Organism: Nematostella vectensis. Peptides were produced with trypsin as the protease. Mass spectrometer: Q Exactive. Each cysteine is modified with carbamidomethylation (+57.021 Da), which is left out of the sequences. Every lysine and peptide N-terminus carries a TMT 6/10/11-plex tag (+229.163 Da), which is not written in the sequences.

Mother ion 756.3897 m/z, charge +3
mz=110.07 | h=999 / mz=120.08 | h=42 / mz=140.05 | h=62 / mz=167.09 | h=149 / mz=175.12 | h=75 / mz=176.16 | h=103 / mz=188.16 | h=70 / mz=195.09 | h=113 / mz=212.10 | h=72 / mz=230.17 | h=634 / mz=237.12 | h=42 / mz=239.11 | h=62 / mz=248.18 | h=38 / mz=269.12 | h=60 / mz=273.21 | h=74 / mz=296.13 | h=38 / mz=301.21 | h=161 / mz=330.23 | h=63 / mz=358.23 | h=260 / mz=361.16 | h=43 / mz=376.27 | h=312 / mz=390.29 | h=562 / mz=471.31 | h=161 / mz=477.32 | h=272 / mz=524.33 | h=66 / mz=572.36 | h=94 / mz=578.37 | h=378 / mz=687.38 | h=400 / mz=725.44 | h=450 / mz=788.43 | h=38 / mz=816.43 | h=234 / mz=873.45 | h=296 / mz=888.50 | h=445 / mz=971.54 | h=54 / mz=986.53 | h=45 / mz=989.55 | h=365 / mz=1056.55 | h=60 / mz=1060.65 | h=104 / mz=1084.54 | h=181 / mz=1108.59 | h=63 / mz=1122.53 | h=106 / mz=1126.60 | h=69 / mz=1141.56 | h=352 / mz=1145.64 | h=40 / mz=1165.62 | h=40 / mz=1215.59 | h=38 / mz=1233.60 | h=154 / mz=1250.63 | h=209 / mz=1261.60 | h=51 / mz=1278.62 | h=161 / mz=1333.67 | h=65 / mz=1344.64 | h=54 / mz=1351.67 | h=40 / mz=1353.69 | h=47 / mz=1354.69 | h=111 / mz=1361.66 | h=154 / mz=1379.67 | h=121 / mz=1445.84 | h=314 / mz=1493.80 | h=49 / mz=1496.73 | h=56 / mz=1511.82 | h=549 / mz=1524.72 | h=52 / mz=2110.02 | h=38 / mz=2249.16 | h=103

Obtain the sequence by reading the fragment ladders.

Precursor m/z 756.3897 at 3+ works out to 2266.147 Da neutral mass.

y ladder as read from the C-terminus, with water plus a proton (19.018) as the base:
y1 376.27: +357.25 = K(+229.16)
y2 477.32: +101.05 = T
y3 578.37: +101.05 = T
y4 725.44: +147.07 = F
y5 888.50: +163.06 = Y
y6 989.55: +101.05 = T
y7 1126.60: +137.05 = H
Remaining mass between the last y ion and MH+: 1140.55 = an unresolved gap

b series, read from the N-terminus, starting from a proton (1.007):
b1 358.23: +357.22 = Q with the terminal +229.16
b2 471.31: +113.08 = L/I
b3 572.36: +101.05 = T
b4 687.38: +115.02 = D
b5 816.43: +129.05 = E
b6 873.45: +57.02 = G
b8 1084.54: +211.09 = a mass that would fit N + P
b9 1141.56: +57.02 = G
b10 1278.62: +137.06 = H
b11 1379.67: +101.05 = T

Partial sequence: QLTDEG[211.09 Da]GHTYFTTK. I and L are not distinguished.

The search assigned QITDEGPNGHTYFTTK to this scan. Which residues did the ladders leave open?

PN weighs 211.096, for the gap of 211.09.
The whole peptide comes to 2266.164 Da, against 2266.147 measured.

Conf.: high, 90%
Peak annotations: 376.27: y1+, 477.32: y2+, 578.37: y3+, 725.44: y4+, 888.50: y5+, 989.55: y6+, 1126.60: y7+, 358.23: b1+, 471.31: b2+, 572.36: b3+, 687.38: b4+, 816.43: b5+, 873.45: b6+, 1084.54: b8+, 1141.56: b9+, 1278.62: b10+, 1379.67: b11+, 971.54: y6-H2O+, 1108.59: y7-H2O+, 1165.62: y8-H2O+, 1261.60: b10-NH3+, 1361.66: b11-H2O+, 1524.72: b12-H2O+, 330.23: a1+, 788.43: a5+, 1056.55: a8+, 1250.63: a10+, 1351.67: a11+, 167.09: internal GH-CO, 195.09: internal GH, 212.10: internal PN, 239.11: internal HT, 269.12: internal GPN, 296.13: internal GHT, 110.07: H immonium, 120.08: F immonium, 230.17: cleaved tag